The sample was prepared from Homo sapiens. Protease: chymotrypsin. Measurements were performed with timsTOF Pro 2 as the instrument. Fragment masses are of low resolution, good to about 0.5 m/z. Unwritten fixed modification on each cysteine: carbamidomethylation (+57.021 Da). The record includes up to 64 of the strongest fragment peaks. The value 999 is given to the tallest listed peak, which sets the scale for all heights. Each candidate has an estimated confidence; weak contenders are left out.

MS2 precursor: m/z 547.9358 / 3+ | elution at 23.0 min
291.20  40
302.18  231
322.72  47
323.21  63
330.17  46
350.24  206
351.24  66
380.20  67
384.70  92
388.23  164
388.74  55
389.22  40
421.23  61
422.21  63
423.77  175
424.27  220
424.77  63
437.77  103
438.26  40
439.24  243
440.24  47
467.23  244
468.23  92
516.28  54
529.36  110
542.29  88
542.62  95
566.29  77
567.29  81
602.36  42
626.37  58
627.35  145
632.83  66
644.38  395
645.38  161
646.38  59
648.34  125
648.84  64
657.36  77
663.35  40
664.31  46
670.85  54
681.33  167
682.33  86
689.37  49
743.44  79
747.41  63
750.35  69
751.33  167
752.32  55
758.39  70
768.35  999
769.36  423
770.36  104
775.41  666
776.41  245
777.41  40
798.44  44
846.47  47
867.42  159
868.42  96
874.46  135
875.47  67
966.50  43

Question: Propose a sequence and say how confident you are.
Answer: KRIMDMVSNQHPW
Confidence: 99%

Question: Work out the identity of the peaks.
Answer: y2 302.18, b5 2+ 322.72, y6 2+ 384.70, b6 2+ 388.23, y3-H2O 421.23, b7 2+ 437.77, y3 439.24, y3 13C 440.24, b4 529.36, parent-H2O 3+ 542.29, y4 567.29, b10 2+ 602.36, b5-H2O 626.37, b5-NH3 627.35, b5 644.38, b5 13C 645.38, y5-H2O 663.35, y5-NH3 664.31, y5 681.33, y5 13C 682.33, y6-H2O 750.35, y6-NH3 751.33, y6-NH3 13C 752.32, b6-NH3 758.39, y6 768.35, y6 13C 769.36, b6 775.41, b6 13C 776.41, y7 867.42, y7 13C 868.42, b7 874.46, b7 13C 875.47

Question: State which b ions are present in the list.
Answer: b4, b5, b6, b7 and b10.

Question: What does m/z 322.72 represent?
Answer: The ion b5 2+ gives the peak at m/z 322.72; it corresponds to the first 5 residues (KRIMD), charge 2+.

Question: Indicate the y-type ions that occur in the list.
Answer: y2, y3, y4, y5, y6 and y7.